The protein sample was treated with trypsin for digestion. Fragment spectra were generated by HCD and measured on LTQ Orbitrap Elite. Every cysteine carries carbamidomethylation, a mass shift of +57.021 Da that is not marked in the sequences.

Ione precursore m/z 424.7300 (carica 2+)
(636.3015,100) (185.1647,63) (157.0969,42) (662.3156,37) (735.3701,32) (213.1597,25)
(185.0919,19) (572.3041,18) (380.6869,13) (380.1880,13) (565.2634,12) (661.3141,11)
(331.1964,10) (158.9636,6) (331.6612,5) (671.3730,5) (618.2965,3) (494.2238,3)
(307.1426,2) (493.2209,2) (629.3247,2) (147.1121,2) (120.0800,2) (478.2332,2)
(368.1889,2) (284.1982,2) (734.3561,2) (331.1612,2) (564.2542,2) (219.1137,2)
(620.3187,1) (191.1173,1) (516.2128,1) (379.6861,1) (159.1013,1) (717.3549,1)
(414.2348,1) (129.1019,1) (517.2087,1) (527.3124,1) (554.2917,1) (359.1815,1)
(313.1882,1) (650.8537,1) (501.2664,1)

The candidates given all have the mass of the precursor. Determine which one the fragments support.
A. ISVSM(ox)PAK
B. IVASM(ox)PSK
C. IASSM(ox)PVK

It's B: IVASM(ox)PSK. Looking at matched b and y ions, we get 3 for A, 9 for B and 3 for C.

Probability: 0.99
Peaks accounted for:
- y1+, 147.11
- y3+, 331.20
- y4+, 478.23
- y5+, 565.26
- y6+, 636.30
- y7+, 735.37
- y7++, 368.19
- b2+, 213.16
- b3+, 284.20
- y1-H2O+, 129.10
- y3-H2O+, 313.19
- y4-CH4SO+, 414.23
- y5-CH4SO+, 501.27
- y6-CH4SO+, 572.30
- y6-H2O+, 618.30
- y7-CH4SO+, 671.37
- y7-H2O+, 717.35
- y7-H2O++, 359.18
- a2+, 185.16
- int PS-CO, 157.10
- int PS, 185.09